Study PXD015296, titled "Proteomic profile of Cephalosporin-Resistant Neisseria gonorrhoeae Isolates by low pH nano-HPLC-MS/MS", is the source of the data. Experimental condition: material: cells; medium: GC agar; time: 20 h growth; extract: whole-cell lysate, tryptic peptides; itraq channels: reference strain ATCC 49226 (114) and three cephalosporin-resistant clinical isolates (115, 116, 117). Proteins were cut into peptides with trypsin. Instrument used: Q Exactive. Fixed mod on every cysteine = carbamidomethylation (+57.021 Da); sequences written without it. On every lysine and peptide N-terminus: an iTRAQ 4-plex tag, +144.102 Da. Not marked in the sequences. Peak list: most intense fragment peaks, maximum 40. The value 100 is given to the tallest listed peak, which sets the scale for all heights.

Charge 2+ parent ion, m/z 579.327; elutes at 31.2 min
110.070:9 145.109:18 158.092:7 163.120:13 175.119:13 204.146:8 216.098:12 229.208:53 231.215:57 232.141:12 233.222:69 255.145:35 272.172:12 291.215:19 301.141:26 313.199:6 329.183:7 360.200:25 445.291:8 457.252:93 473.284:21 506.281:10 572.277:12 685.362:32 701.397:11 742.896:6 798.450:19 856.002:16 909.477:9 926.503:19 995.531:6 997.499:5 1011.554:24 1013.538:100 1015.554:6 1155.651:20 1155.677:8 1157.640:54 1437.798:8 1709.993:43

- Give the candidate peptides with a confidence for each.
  {"SQILDGQPR": "good"}

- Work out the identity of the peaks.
  y(1) 175.119
y(2) 272.172
y(4) 457.252
y(5) 572.277
y(6) 685.362
y(7) 798.450
y(8) 926.503
b(1) 232.141
b(2) 360.200
b(3) 473.284
b(5) 701.397
y(1)-17 158.092
y(2)-17 255.145
y(8)-17 909.477
a(1) 204.146
a(3) 445.291
parent 1157.640
intact tag 145.109

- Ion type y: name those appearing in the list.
  y1, y2, y4, y5, y6, y7 and y8.

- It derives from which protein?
  Polyribonucleotide nucleotidyltransferase (pnp, Q5F9Q7), residues 308 to 316.

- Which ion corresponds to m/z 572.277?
  m/z 572.277 = y(5); the last 5 residues (DGQPR), charge 1+.